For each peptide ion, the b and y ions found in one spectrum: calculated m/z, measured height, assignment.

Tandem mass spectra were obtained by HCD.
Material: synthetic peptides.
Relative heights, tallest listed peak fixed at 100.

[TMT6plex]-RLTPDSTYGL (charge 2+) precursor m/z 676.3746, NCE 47
132.102 25 y1
189.123 17 y2
352.187 2 y3
386.271 21 b1
406.745 100 b5^2+
450.261 13 b6^2+
499.355 2 b2
500.785 4 b7^2+
600.403 4 b3
697.456 3 b4
812.483 35 b5
899.515 7 b6
1000.562 1 b7

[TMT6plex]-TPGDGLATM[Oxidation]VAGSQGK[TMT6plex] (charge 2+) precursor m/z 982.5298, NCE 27
331.218 84 b1
376.276 7 y1
433.297 17 y2
485.292 2 b3
561.356 7 y3
600.319 100 b4
648.388 5 y4
657.341 4 b5
705.409 19 y5
770.425 12 b6
776.446 19 y6
817.424 77 y15^2+
841.462 9 b7
875.515 8 y7
942.509 8 b8
1022.550 4 y8
1089.545 3 b9
1123.598 6 y9
1188.613 4 b10
1194.635 5 y10
1259.650 3 b11
1307.719 1 y11
1364.740 21 y12
1633.842 8 y15

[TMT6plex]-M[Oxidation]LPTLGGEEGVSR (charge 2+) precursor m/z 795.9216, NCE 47
175.119 96 y1
262.151 24 y2
361.219 8 y3
377.206 55 b1
418.241 100 y4
490.290 13 b2
547.283 45 y5
676.326 6 y6
688.390 8 b4
733.348 12 y7
790.369 30 y8
903.453 40 y9
1004.501 11 y10
1101.553 44 y11
1214.638 11 y12

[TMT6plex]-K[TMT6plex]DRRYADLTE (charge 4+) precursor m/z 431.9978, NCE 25
148.060 44 y1
249.108 10 y2
351.731 8 b2^2+
455.266 78 b7^3+
492.961 58 b8^3+
526.644 100 b9^3+

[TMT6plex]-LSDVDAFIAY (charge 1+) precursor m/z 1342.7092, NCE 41
343.254 22 b1
430.286 11 b2
545.313 83 b3
644.382 9 b4
759.409 100 b5
830.446 18 b6
977.514 4 b7